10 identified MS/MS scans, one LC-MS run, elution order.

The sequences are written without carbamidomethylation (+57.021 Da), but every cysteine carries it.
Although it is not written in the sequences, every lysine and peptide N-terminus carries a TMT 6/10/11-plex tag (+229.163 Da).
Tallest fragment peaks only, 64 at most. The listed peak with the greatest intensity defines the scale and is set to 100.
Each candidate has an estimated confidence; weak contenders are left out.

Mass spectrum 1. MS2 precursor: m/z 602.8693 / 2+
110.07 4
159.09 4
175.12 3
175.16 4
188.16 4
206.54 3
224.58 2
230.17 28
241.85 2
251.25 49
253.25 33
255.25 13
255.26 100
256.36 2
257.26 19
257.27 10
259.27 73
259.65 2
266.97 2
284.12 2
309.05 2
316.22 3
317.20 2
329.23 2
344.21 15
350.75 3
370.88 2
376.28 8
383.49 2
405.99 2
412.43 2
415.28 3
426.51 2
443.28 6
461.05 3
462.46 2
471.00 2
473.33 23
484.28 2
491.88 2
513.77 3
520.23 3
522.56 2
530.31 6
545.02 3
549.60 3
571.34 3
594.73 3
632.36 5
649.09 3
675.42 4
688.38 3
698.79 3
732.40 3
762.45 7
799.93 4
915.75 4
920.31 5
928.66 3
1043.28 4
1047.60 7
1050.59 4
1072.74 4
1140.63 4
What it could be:
  NVSTTPK	very likely, 90%
Interpreted peaks: 376.28 [y1+]; 473.33 [y2+]; 675.42 [y4+]; 762.45 [y5+]; 344.21 [b1+]; 443.28 [b2+]; 530.31 [b3+]; 732.40 [b5+]; 316.22 [a1+]; 415.28 [a2+]; 230.17 [tag ion]

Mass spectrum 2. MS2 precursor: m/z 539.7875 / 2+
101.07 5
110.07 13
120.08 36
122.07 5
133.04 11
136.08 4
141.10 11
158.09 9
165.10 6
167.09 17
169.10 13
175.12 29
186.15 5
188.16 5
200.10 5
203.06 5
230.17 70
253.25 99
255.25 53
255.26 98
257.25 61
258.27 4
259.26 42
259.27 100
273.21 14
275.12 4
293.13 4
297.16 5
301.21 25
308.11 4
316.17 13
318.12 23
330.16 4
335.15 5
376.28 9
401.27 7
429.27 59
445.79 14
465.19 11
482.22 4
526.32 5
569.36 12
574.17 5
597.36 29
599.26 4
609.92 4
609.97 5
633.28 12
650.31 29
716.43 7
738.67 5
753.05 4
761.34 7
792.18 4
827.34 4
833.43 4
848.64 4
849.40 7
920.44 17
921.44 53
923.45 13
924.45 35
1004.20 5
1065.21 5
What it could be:
  AQPAFCR	near certain, 99%
Interpreted peaks: 175.12 [y1+]; 335.15 [y2+]; 482.22 [y3+]; 650.31 [y5+]; 301.21 [b1+]; 429.27 [b2+]; 526.32 [b3+]; 597.36 [b4+]; 158.09 [y1-NH3+]; 318.12 [y2-NH3+]; 465.19 [y3-NH3+]; 633.28 [y5-NH3+]; 761.34 [y6-NH3+]; 273.21 [a1+]; 401.27 [a2+]; 569.36 [a4+]; 297.16 [internal-QPA]; 316.17 [internal-PAF]; 101.07 [imm. Q]; 120.08 [imm. F]; 133.04 [imm. C(cam)]; 230.17 [tag ion]

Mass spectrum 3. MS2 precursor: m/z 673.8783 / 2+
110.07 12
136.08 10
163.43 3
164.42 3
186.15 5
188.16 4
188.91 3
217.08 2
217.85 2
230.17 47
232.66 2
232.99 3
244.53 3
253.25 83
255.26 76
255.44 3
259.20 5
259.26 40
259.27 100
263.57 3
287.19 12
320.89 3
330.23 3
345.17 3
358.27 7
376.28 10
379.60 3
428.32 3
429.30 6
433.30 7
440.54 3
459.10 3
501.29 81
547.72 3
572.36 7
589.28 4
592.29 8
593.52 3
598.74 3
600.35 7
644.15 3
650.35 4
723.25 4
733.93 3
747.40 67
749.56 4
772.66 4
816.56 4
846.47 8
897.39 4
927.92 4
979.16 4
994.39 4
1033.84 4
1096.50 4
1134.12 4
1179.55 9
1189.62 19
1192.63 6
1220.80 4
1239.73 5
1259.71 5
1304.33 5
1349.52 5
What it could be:
  GVDVPGCGK	near certain, 98%
Interpreted peaks: 376.28 [y1+]; 433.30 [y2+]; 650.35 [y4+]; 747.40 [y5+]; 846.47 [y6+]; 287.19 [b1+]; 501.29 [b3+]; 600.35 [b4+]; 259.20 [a1+]; 358.27 [a2+]; 572.36 [a4+]; 230.17 [tag ion]

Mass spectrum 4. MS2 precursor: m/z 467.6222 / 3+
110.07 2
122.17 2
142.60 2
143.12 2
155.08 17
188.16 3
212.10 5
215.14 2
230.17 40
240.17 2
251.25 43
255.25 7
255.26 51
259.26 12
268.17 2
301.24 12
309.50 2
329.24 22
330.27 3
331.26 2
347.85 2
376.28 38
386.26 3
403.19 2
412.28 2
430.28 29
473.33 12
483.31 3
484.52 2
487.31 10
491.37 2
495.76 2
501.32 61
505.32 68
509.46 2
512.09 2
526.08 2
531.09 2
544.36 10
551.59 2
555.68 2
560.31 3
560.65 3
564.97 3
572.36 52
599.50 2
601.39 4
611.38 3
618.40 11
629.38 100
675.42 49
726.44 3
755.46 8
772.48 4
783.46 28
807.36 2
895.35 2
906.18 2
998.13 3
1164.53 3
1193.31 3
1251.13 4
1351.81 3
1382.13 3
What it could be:
  VTAAGPGIEK	near certain, 99%
Interpreted peaks: 376.28 [y1+]; 505.32 [y2+]; 618.40 [y3+]; 675.42 [y4+]; 772.48 [y5+]; 329.24 [b1+]; 430.28 [b2+]; 501.32 [b3+]; 572.36 [b4+]; 629.38 [b5+]; 726.44 [b6+]; 783.46 [b7+]; 487.31 [y2-H2O+]; 412.28 [b2-H2O+]; 483.31 [b3-H2O+]; 611.38 [b5-H2O+]; 301.24 [a1+]; 473.33 [a3+]; 544.36 [a4+]; 601.39 [a5+]; 755.46 [a7+]; 155.08 [internal-GP]; 212.10 [internal-GPG]; 268.17 [internal-PGI]; 230.17 [tag ion]

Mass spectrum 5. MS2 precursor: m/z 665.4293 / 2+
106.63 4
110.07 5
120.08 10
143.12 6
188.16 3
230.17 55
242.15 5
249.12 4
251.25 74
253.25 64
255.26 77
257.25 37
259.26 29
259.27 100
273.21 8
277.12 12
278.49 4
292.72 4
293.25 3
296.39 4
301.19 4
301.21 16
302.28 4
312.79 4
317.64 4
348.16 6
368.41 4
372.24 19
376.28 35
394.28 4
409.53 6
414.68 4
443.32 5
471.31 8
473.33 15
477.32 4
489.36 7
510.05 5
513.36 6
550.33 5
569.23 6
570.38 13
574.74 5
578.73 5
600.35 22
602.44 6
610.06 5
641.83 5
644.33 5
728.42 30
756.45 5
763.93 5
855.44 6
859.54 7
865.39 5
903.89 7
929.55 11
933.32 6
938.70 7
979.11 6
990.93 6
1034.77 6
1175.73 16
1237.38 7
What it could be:
  AAVEQILK	near certain, 99%
Interpreted peaks: 376.28 [y1+]; 489.36 [y2+]; 602.44 [y3+]; 859.54 [y5+]; 301.21 [b1+]; 372.24 [b2+]; 471.31 [b3+]; 600.35 [b4+]; 728.42 [b5+]; 273.21 [a1+]; 443.32 [a3+]; 230.17 [tag ion]

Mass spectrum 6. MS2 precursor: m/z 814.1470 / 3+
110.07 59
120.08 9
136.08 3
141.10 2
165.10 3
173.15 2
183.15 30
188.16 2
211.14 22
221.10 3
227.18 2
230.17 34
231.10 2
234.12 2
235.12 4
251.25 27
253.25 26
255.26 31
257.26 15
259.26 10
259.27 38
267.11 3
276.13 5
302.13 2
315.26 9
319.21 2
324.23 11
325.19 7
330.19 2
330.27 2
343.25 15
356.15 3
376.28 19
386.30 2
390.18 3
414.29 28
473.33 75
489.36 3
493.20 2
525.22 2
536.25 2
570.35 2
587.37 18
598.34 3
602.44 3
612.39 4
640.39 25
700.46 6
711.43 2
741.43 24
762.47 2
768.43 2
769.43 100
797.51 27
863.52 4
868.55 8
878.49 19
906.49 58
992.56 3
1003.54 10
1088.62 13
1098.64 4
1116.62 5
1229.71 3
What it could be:
  IAPEEHPILLTEAPLNPK	near certain, 99%
Interpreted peaks: 376.28 [y1+]; 473.33 [y2+]; 587.37 [y3+]; 700.46 [y4+]; 797.51 [y5+]; 868.55 [y6+]; 1098.64 [y8+]; 343.25 [b1+]; 414.29 [b2+]; 640.39 [b4+]; 769.43 [b5+]; 906.49 [b6+]; 1003.54 [b7+]; 1116.62 [b8+]; 1229.71 [b9+]; 570.35 [y3-NH3+]; 315.26 [a1+]; 386.30 [a2+]; 612.39 [a4+]; 741.43 [a5+]; 878.49 [a6+]; 1088.62 [a8+]; 183.15 [internal-PI-CO]; 211.14 [internal-PI]; 227.18 [internal-IL]; 231.10 [internal-TE]; 235.12 [internal-HP]; 267.11 [internal-EH]; 302.13 [internal-TEA]; 324.23 [internal-PIL]; 325.19 [internal-PLN]; 356.15 [internal-PEE]; 493.20 [internal-PEEH]; 110.07 [imm. H]; 230.17 [tag ion]

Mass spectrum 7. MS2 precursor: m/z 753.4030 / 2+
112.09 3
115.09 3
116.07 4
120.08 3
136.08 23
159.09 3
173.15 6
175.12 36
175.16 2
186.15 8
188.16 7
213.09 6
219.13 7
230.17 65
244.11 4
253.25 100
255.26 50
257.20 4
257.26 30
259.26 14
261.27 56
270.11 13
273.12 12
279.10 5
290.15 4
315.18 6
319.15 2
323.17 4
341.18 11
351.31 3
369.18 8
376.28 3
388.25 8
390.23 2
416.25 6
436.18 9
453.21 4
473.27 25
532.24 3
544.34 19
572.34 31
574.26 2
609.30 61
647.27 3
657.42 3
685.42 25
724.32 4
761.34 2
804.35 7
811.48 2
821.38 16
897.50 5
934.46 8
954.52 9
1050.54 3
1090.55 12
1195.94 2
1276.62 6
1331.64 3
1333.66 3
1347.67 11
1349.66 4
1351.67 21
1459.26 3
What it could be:
  WGVLPDGVYDR	near certain, 99%
Interpreted peaks: 175.12 [y1+]; 290.15 [y2+]; 453.21 [y3+]; 609.30 [y5+]; 724.32 [y6+]; 821.38 [y7+]; 934.46 [y8+]; 1090.55 [y10+]; 416.25 [b1+]; 473.27 [b2+]; 572.34 [b3+]; 685.42 [b4+]; 897.50 [b6+]; 954.52 [b7+]; 273.12 [y2-NH3+]; 436.18 [y3-NH3+]; 804.35 [y7-NH3+]; 388.25 [a1+]; 544.34 [a3+]; 657.42 [a4+]; 270.11 [internal-PDG]; 369.18 [internal-PDGV]; 532.24 [internal-PDGVY]; 647.27 [internal-PDGVYD]; 112.09 [imm. R-NH3]; 136.08 [imm. Y]; 159.09 [imm. W]; 230.17 [tag ion]

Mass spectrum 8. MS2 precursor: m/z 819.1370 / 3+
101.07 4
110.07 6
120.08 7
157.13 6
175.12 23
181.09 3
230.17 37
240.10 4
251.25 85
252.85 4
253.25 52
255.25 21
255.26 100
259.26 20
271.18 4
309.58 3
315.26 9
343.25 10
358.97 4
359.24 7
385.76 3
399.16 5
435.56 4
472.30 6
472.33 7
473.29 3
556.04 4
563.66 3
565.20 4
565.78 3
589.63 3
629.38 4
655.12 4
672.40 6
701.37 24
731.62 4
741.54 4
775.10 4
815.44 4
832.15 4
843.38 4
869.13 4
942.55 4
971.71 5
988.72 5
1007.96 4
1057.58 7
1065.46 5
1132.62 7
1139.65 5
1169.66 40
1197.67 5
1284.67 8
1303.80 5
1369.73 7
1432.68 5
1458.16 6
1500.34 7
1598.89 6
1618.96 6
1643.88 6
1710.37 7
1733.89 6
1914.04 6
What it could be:
  LENDIKDLQQQAELAIR	near certain, 99%
Interpreted peaks: 175.12 [y1+]; 359.24 [y3+]; 472.33 [y4+]; 672.40 [y6+]; 1169.66 [y10+]; 1284.67 [y11+]; 343.25 [b1+]; 472.30 [b2+]; 701.37 [b4+]; 271.18 [y2-NH3+]; 1132.62 [b16-NH3++]; 315.26 [a1+]; 101.07 [imm. Q]; 230.17 [tag ion]

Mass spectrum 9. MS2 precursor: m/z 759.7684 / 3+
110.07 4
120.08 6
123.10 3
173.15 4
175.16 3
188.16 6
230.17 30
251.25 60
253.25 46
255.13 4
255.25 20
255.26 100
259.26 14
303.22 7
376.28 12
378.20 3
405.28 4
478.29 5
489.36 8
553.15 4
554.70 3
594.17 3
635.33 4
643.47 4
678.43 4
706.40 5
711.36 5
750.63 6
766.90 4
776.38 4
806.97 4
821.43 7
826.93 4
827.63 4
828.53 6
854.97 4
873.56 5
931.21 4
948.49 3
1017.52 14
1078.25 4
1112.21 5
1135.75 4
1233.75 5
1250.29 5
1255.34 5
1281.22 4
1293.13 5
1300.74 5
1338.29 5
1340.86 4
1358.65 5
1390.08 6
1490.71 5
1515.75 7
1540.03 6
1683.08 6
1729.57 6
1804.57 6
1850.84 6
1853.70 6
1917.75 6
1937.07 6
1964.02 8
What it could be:
  TFLDDGRIEQLEAALK	very likely, 90%
Interpreted peaks: 376.28 [y1+]; 489.36 [y2+]; 873.56 [y6+]; 478.29 [b2+]; 706.40 [b4+]; 821.43 [b5+]; 1017.52 [b7-NH3+]; 303.22 [a1+]; 120.08 [imm. F]; 230.17 [tag ion]

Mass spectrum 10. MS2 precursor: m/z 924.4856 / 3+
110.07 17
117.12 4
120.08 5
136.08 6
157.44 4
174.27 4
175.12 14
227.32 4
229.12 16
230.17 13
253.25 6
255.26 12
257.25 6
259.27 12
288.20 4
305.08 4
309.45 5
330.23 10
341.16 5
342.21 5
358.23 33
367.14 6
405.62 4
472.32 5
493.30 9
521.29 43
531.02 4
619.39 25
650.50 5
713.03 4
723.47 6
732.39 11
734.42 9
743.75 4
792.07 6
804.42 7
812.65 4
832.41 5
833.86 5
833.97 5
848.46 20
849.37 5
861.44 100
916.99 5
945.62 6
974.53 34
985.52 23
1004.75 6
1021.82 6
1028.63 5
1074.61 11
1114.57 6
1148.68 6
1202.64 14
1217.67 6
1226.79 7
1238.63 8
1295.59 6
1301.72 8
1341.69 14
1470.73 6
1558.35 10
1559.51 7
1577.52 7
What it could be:
  QYPWGIVEVENLEHNDFIALR	near certain, 99%
Interpreted peaks: 175.12 [y1+]; 288.20 [y2+]; 472.32 [y4+]; 619.39 [y5+]; 734.42 [y6+]; 848.46 [y7+]; 985.52 [y8+]; 1114.57 [y9+]; 1341.69 [y11+]; 1470.73 [y12+]; 358.23 [b1+]; 521.29 [b2+]; 804.42 [b4+]; 861.44 [b5+]; 974.53 [b6+]; 1202.64 [b8+]; 342.21 [y3-NH3+]; 330.23 [a1+]; 493.30 [a2+]; 229.12 [internal-VE]; 341.16 [internal-PWG]; 367.14 [internal-HND]; 110.07 [imm. H]; 120.08 [imm. F]; 136.08 [imm. Y]; 230.17 [tag ion]

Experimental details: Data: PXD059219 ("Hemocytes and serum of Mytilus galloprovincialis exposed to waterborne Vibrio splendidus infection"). Sample source (organism): Mytilus galloprovincialis. Sample conditions: run type: fraction series; material: hemocytes; tmt mix: 5 control and 5 Vibrio splendidus infected pools; fraction: high pH fraction 5. The proteins were cleaved with trypsin. The instrument was LTQ Orbitrap Elite.